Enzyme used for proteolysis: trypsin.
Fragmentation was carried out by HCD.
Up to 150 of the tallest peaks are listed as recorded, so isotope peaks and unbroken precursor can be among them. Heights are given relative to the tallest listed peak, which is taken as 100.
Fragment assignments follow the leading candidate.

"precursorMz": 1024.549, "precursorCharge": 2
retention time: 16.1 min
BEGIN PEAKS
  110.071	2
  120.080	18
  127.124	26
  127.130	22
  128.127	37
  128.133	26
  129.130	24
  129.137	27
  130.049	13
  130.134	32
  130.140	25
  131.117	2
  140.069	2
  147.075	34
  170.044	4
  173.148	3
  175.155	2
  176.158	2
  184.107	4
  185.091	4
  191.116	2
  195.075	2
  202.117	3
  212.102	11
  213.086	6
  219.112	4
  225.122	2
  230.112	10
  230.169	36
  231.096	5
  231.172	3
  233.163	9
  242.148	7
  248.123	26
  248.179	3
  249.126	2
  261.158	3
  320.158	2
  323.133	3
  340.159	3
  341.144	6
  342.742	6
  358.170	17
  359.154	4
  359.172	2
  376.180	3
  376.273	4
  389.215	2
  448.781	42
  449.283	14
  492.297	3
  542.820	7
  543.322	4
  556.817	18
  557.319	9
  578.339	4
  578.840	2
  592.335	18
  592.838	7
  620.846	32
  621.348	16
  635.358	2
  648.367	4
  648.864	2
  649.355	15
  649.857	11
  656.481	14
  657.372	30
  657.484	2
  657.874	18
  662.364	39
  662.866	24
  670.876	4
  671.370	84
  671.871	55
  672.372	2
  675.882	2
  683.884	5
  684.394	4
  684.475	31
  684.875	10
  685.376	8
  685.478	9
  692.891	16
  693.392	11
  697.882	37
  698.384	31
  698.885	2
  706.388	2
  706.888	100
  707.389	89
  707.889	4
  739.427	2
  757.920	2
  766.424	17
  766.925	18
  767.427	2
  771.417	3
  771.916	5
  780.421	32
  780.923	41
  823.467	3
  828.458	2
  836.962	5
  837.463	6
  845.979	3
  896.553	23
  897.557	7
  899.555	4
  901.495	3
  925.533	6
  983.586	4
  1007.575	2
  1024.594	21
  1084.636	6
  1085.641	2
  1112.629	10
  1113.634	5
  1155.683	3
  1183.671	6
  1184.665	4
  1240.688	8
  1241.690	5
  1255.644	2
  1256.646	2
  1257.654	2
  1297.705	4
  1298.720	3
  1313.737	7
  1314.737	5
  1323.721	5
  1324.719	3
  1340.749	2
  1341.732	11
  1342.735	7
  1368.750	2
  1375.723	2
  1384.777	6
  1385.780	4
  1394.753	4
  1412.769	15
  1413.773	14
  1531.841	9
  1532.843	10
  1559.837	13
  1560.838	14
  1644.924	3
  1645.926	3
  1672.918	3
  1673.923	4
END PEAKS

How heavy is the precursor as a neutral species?
That works out to 2047.083 Da: (m/z − 1.00728) × 2.

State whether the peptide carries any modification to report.
Yes, the following: a TMT 6/10/11-plex tag on the N-terminus and a TMT 6/10/11-plex tag on K2.

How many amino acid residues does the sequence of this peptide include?
Residues: 15.

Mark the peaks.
{"147.08": "y1", "248.12": "y2", "376.18": "y3", "684.48": "b2", "896.55": "b4", "983.59": "b5", "1112.63": "b6", "1183.67": "b7", "592.34": "b7++", "1240.69": "b8", "620.85": "b8++", "1341.73": "b9", "671.37": "b9++", "1412.77": "b10", "706.89": "b10++", "1559.84": "b11", "780.42": "b11++", "1672.92": "b12", "836.96": "b12++", "230.11": "y2-H2O", "231.10": "y2-NH3", "358.17": "y3-H2O", "359.15": "y3-NH3", "1323.72": "b9-H2O", "662.36": "b9-H2O++", "1394.75": "b10-H2O", "697.88": "b10-H2O++", "771.42": "b11-H2O++", "828.46": "b12-NH3++", "656.48": "a2", "1084.64": "a6", "1313.74": "a9", "1384.78": "a10", "1531.84": "a11", "1644.92": "a12", "185.09": "internal PD-CO", "191.12": "internal AF-CO", "213.09": "internal PD", "219.11": "internal AF", "233.16": "internal FI-CO", "242.15": "internal IQ", "261.16": "internal FI", "320.16": "internal TAF", "389.22": "internal FIQ", "657.37": "internal K[+229.1629]PDS", "120.08": "imm(F)", "230.17": "tag ion", "127.12": "tag reporter", "127.13": "tag reporter", "128.13": "tag reporter", "128.13": "tag reporter", "129.13": "tag reporter", "129.14": "tag reporter", "130.13": "tag reporter", "130.14": "tag reporter", "231.17": "tag ion isotope", "249.13": "y2 isotope", "359.17": "y3-H2O isotope", "592.84": "b7++ isotope", "621.35": "b8++ isotope", "657.48": "a2 isotope", "662.87": "b9-H2O++ isotope", "671.87": "b9++ isotope", "672.37": "b9++ 2nd isotope", "685.48": "b2 isotope", "698.38": "b10-H2O++ isotope", "698.89": "b10-H2O++ 2nd isotope", "707.39": "b10++ isotope", "707.89": "b10++ 2nd isotope", "771.92": "b11-H2O++ isotope", "780.92": "b11++ isotope", "837.46": "b12++ isotope", "897.56": "b4 isotope", "1085.64": "a6 isotope", "1113.63": "b6 isotope", "1184.67": "b7 isotope", "1241.69": "b8 isotope", "1314.74": "a9 isotope", "1324.72": "b9-H2O isotope", "1342.74": "b9 isotope", "1385.78": "a10 isotope", "1413.77": "b10 isotope", "1532.84": "a11 isotope", "1560.84": "b11 isotope", "1645.93": "a12 isotope", "1673.92": "b12 isotope"}

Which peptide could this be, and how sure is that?
[+229.1629]-PK[+229.1629]PDSEAGTAFIQTQ (confident, 99%)

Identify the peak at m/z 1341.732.
Ion b9 is the peak at m/z 1341.732: the first 9 residues (PKPDSEAGT), charge 1+.

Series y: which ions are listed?
y1, y2 and y3.